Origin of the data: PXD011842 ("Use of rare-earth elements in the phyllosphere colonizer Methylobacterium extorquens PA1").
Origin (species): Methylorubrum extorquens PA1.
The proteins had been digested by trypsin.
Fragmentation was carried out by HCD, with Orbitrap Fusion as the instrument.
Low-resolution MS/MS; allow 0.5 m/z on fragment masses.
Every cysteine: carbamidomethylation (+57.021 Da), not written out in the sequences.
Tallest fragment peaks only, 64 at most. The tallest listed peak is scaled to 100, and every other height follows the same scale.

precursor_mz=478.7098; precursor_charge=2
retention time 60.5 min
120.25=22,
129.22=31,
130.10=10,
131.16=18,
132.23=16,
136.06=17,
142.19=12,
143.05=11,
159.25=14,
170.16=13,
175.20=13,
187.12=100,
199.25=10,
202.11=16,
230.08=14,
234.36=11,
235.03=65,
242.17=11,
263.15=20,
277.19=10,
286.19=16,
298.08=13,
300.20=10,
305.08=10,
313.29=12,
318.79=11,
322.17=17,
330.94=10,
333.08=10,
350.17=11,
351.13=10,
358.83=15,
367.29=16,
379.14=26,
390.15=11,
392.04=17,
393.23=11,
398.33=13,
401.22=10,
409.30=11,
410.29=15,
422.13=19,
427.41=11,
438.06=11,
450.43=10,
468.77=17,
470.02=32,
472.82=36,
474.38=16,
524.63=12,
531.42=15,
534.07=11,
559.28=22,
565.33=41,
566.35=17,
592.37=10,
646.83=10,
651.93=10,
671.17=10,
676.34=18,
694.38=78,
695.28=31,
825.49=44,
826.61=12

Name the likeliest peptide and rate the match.
MMEWGFR 99%

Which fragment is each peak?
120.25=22 [Imm-F],
129.22=31 [?],
130.10=10 [?],
131.16=18 [?],
132.23=16 [?],
136.06=17 [?],
142.19=12 [?],
143.05=11 [?],
159.25=14 [Imm-W],
170.16=13 [?],
175.20=13 [y1],
187.12=100 [?],
199.25=10 [?],
202.11=16 [?],
230.08=14 [?],
234.36=11 [?],
235.03=65 [a2],
242.17=11 [?],
263.15=20 [b2],
277.19=10 [?],
286.19=16 [?],
298.08=13 [?],
300.20=10 [?],
305.08=10 [?],
313.29=12 [?],
318.79=11 [?],
322.17=17 [y2],
330.94=10 [?],
333.08=10 [?],
350.17=11 [?],
351.13=10 [?],
358.83=15 [?],
367.29=16 [?],
379.14=26 [y3],
390.15=11 [?],
392.04=17 [b3],
393.23=11 [?],
398.33=13 [?],
401.22=10 [?],
409.30=11 [?],
410.29=15 [?],
422.13=19 [?],
427.41=11 [?],
438.06=11 [?],
450.43=10 [?],
468.77=17 [?],
470.02=32 [precursor-H2O²⁺],
472.82=36 [?],
474.38=16 [?],
524.63=12 [?],
531.42=15 [?],
534.07=11 [?],
559.28=22 [?],
565.33=41 [y4],
566.35=17 [y4+i],
592.37=10 [?],
646.83=10 [?],
651.93=10 [?],
671.17=10 [?],
676.34=18 [y5-H2O],
694.38=78 [y5],
695.28=31 [y5+i],
825.49=44 [y6],
826.61=12 [y6+i]

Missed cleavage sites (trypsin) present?
Zero.

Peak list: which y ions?
y1, y2, y3, y4, y5 and y6.

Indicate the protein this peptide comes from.
serine-type D-Ala-D-Ala carboxypeptidase (TK0001_2859, A0A2N9AQ18), residues 275 to 281; it is shared, with other genes numbering 2.

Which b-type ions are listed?
b2 and b3.